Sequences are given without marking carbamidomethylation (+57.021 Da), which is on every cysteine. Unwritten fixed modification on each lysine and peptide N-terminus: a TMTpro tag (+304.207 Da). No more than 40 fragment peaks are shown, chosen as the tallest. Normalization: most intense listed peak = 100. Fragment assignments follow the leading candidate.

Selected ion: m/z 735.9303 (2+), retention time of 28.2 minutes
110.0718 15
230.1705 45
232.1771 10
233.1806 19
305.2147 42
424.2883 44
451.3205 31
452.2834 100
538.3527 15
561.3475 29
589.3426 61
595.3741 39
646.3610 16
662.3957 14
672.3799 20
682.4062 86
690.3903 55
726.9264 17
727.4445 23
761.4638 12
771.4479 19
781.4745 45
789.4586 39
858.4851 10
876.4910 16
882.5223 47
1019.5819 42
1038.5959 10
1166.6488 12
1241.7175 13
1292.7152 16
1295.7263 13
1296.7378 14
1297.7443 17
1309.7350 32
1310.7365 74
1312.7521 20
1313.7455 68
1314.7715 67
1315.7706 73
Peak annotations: 451.3205: y1 +K; 538.3527: y2 +S; 595.3741: y3 +G; 682.4062: y4 +S; 781.4745: y5 +V; 882.5223: y6 +T; 1019.5819: y7 +H; 452.2834: b1 +F; 589.3426: b2 +H; 690.3903: b3 +T; 789.4586: b4 +V; 876.4910: b5 +S; 672.3799: b3-H2O; 771.4479: b4-H2O; 858.4851: b5-H2O; 424.2883: a1; 561.3475: a2; 662.3957: a3; 761.4638: a4; 726.9264: precursor-H2O(2+); 110.0718: Imm-H; 305.2147: whole tag
Peptide call: FHTVSGSK
Confidence: secure, 99%
Calculated mass: 1469.8488 Da
Bond coverage: 7 of 7
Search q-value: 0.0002
Protein's organism: Homo sapiens
Residues the ladder does not order: none

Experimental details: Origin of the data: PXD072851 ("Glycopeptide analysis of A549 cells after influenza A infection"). Sample conditions: organism: Homo sapiens; influenza A virus; strain: A549; material: cells; fraction: F13. Proteolysis: trypsin. MS/MS fragmentation: HCD.